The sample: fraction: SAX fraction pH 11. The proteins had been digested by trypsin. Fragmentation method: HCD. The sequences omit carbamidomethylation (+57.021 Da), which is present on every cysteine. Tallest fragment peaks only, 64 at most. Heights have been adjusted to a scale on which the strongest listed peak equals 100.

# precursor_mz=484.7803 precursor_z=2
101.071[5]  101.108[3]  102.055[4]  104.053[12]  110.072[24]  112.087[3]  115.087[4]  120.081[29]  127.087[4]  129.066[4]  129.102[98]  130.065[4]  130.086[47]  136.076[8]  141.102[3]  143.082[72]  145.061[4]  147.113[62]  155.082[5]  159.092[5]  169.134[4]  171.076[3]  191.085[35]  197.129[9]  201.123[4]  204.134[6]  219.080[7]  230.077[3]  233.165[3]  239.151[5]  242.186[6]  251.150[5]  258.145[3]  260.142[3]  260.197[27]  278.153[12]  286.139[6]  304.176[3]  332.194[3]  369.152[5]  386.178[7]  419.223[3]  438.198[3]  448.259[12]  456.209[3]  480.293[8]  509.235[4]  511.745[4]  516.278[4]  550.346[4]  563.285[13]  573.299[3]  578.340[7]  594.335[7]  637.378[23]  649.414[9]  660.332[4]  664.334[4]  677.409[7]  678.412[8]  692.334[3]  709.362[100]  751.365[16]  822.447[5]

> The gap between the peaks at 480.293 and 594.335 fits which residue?
The residue mass of asparagine (N) is 114.043, which matches the gap of 114.042.

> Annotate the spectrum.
{"147.113": "y1 +K", "260.197": "y2 +I", "480.293": "b4", "594.335": "b5 +N", "709.362": "b6 +D", "822.447": "b7 +I", "129.102": "y1-H2O", "130.086": "y1-NH3", "242.186": "y2-H2O", "692.334": "b6-NH3", "197.129": "a2", "386.178": "int. RND", "101.071": "Q immonium", "101.108": "K immonium", "112.087": "R-NH3 immonium"}

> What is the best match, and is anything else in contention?
(pyro)-QIVRNDIK, probability 95%
Further peaks fit a co-eluting peptide: SMSTDGLMK/2 at m/z 485.22, with b2 219.080, y2 278.153, y4 448.259, y5 563.285, y6 664.334, y7 751.365